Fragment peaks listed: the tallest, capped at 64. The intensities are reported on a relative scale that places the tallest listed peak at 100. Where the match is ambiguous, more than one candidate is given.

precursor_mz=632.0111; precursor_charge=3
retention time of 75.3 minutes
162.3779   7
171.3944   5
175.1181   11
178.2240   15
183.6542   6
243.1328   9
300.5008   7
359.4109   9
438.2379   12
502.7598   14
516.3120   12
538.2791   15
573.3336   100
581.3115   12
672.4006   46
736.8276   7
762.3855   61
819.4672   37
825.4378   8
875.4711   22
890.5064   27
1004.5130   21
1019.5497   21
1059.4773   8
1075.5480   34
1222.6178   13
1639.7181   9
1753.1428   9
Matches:
- RGGIQSYLEAFVGELVR | 0.99
PTMs: none
Calculated monoisotopic mass: 1893.0108 Da
Precursor mass error: +0.3 ppm
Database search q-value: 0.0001
Measured neutral mass: 1893.011 Da
Peak annotations: 175.1181 is y1, 243.1328 is int. LE, 438.2379 is b8++, 502.7598 is b9++, 516.3120 is y4, 538.2791 is b10++, 573.3336 is y5, 581.3115 is b6-H2O, 672.4006 is y6, 762.3855 is b7, 819.4672 is y7, 875.4711 is b8, 890.5064 is y8, 1004.5130 is b9, 1019.5497 is y9, 1075.5480 is b10, 1222.6178 is b11

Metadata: Sample source (organism): Mycolicibacterium smegmatis. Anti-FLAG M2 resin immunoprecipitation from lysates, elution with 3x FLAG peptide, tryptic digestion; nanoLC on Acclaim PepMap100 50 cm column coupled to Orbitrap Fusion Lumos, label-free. Sample conditions: material: cells; genotype: ApeB-FLAG; treatment: anhydrotetracycline induction; dose: 10 ng/mL anhydrotetracycline; time: stationary phase (24 h); medium: Middlebrook 7H9 with 0.2% glycerol and 0.05% Tween 80; extract: anti-FLAG immunoprecipitation eluate. Peptides were produced with trypsin as the protease. Measured on Orbitrap Fusion Lumos (HCD).